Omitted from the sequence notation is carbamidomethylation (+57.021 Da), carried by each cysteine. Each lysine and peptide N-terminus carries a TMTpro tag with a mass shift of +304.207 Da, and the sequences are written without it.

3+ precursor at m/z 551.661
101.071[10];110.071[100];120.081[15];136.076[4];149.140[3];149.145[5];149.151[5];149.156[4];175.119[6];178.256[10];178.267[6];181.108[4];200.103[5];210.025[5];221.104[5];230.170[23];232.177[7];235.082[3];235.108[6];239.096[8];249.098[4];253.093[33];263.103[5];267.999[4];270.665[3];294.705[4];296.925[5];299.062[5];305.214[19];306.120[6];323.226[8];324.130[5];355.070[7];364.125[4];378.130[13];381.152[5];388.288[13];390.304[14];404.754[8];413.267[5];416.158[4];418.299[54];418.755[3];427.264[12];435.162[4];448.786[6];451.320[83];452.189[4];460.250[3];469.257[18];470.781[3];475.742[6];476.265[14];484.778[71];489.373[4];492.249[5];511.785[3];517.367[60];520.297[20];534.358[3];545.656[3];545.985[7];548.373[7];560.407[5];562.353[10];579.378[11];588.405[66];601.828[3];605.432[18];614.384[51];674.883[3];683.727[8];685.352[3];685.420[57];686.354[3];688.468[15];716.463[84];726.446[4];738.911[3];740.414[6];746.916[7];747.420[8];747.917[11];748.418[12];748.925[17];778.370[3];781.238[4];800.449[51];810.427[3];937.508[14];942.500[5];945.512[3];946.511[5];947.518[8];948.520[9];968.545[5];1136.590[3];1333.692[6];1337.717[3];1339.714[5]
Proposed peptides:
1. LVAQHDAYK (99%)
Chemical formula: C63[13C]14H123N15[15N]4O20
Explained intensity: 68%
Bonds covered: 8 of 8
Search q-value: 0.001
Observed mass: 1651.961 Da
Cleavage: one end was not made by the enzyme
Stretches of unproven order: none
Identified fragments: {"101.071": "imm. Q", "110.071": "imm. H", "136.076": "imm. Y", "200.103": "int. AQ", "235.108": "int. AY", "253.093": "int. HD", "305.214": "whole tag", "324.130": "int. HDA", "381.152": "int. QHD", "390.304": "a1", "418.299": "b1", "418.755": "b5-NH3++", "427.264": "b5++", "451.320": "y1", "452.189": "int. AQHD", "460.250": "y5-H2O++", "469.257": "y5++", "476.265": "b6-NH3++", "484.778": "b6++", "489.373": "a2", "511.785": "b7-NH3++", "517.367": "b2", "520.297": "b7++", "545.656": "prec-H2O+++", "545.985": "prec-NH3+++", "560.407": "a3", "588.405": "b3", "601.828": "b8++", "614.384": "y2", "685.420": "y3", "688.468": "a4", "716.463": "b4", "800.449": "y4", "937.508": "y5", "968.545": "b6"}

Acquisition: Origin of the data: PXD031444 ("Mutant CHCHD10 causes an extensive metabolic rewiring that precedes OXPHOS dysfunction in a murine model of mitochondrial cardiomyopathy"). The sample originates from Mus musculus. Conditions of this sample: material: heart. The protease here was trypsin. These are HCD spectra acquired on Orbitrap Fusion Lumos.